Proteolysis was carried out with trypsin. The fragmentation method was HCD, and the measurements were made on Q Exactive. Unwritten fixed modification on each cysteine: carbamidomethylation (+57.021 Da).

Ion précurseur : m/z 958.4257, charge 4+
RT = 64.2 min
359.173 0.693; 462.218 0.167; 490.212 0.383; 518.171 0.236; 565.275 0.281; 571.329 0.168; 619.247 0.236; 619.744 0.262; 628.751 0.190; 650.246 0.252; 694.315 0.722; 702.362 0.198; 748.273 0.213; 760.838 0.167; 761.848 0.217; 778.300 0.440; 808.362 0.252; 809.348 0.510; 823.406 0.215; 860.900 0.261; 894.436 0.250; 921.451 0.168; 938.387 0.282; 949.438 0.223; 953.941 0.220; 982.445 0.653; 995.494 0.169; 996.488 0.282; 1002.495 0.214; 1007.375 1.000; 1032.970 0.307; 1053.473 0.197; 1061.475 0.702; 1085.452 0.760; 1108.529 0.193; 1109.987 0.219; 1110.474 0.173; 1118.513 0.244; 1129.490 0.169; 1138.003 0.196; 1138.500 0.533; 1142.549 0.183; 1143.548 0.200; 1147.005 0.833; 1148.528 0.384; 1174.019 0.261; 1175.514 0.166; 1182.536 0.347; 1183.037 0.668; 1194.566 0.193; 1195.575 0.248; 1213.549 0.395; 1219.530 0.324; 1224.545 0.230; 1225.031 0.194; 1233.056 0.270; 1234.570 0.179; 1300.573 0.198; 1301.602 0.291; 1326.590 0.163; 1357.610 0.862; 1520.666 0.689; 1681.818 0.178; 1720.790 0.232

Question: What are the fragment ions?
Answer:
  359.173 internal PNF
  490.212 internal PNFM
  565.275 y4
  571.329 b5
  650.246 internal PNFMC
  694.315 y5
  702.362 b6
  760.838 y12^2+
  778.300 internal PNFMCQ
  808.362 y13-18^2+
  809.348 y6
  860.900 y14^2+
  938.387 y7
  953.941 y16^2+
  982.445 y17^2+
  1032.970 y18^2+
  1061.475 y19^2+
  1085.452 y8
  1109.987 y20-17^2+
  1118.513 y20^2+
  1138.003 y21-18^2+
  1138.500 y21-17^2+
  1147.005 y21^2+
  1174.019 y22-17^2+
  1182.536 y22^2+
  1183.037 y22^2+ isotope
  1213.549 y9
  1219.530 b11
  1224.545 y23-17^2+
  1233.056 y23^2+
  1300.573 y10
  1357.610 y11
  1520.666 y12
  1720.790 y14

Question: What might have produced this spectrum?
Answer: VIPNFMCQGGDFTAGNGTGGESIYGSKFEDENFER, 99%